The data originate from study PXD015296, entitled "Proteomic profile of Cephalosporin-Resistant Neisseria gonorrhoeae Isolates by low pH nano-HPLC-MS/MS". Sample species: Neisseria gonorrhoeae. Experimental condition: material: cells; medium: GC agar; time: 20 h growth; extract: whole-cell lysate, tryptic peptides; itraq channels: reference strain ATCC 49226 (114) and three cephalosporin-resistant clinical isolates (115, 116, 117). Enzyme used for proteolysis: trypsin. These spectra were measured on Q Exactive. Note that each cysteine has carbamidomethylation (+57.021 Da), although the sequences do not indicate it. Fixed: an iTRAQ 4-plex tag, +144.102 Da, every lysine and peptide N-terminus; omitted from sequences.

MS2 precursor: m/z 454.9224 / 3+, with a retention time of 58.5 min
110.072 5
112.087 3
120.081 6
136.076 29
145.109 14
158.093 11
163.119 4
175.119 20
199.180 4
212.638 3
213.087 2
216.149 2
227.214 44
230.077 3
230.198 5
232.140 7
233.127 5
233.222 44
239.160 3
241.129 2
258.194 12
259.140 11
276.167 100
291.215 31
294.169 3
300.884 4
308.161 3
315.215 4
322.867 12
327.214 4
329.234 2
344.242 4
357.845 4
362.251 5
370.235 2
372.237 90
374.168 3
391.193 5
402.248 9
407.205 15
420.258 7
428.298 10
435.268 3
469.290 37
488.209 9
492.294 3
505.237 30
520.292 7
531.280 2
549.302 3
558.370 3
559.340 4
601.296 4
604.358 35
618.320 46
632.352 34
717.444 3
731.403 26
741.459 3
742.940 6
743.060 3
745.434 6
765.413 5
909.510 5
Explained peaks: 112.087 immonium R-NH3 | 136.076 immonium Y | 145.109 intact tag | 158.093 y1-NH3 | 175.119 y1 | 230.077 internal ND | 230.198 a1 | 258.194 b1 | 259.140 y2-NH3 | 276.167 y2 | 344.242 a2 | 372.237 b2 | 374.168 y3-NH3 | 391.193 y3 | 469.290 b3 | 488.209 y4-NH3 | 505.237 y4 | 601.296 y5-NH3 | 604.358 a4 | 618.320 y5 | 632.352 b4 | 717.444 a5 | 731.403 y6 | 745.434 b5
First choice: LNPYLINDTR
Reliability: 99%
Mods: only the fixed ones
Monoisotopic mass: 1361.7425 Da
Precursor mass error: +2.1 ppm
Intensity explained: 65%
Cleavages seen: 9 of 9
Protein match: UDP-3-O-acyl-N-acetylglucosamine deacetylase (lpxC, Q5F569)
Organism: Neisseria gonorrhoeae
Measured neutral mass: 1361.745 Da